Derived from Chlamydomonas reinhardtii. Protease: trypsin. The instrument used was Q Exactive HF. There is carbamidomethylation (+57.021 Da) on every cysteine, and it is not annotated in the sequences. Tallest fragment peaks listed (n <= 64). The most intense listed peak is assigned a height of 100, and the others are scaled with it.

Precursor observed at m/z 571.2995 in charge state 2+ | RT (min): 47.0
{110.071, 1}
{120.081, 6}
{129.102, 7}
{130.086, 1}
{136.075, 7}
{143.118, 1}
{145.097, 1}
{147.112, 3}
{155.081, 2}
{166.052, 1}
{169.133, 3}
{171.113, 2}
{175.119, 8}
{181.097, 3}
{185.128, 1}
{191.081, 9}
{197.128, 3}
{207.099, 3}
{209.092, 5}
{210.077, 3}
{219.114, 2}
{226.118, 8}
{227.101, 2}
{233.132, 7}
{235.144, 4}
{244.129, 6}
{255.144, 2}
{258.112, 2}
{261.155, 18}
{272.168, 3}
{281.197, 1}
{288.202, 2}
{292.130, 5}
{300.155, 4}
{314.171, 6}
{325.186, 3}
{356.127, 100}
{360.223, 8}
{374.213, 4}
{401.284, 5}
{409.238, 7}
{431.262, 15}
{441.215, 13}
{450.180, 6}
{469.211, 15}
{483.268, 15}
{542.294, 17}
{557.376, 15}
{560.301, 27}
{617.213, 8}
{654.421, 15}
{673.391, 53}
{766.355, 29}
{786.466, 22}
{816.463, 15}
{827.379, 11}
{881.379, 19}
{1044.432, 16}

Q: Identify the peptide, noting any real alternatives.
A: (pyro)-QPM(ox)LLEAVNK
Chance of being right: 0.99
Competing matches: none close

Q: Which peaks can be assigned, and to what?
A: 129.102 -> y1-H2O, 130.086 -> y1-NH3, 143.118 -> int AV-CO, 147.112 -> y1, 171.113 -> int AV, 181.097 -> a2, 191.081 -> b2-H2O, 209.092 -> b2, 244.129 -> y2-NH3, 261.155 -> y2, 292.130 -> b3-CH4SO, 300.155 -> int EAV, 314.171 -> int LEA, 356.127 -> b3, 360.223 -> y3, 374.213 -> int M(ox)LL, 431.262 -> y4, 441.215 -> a4, 469.211 -> b4, 542.294 -> y5-H2O, 560.301 -> y5, 673.391 -> y6, 786.466 -> y7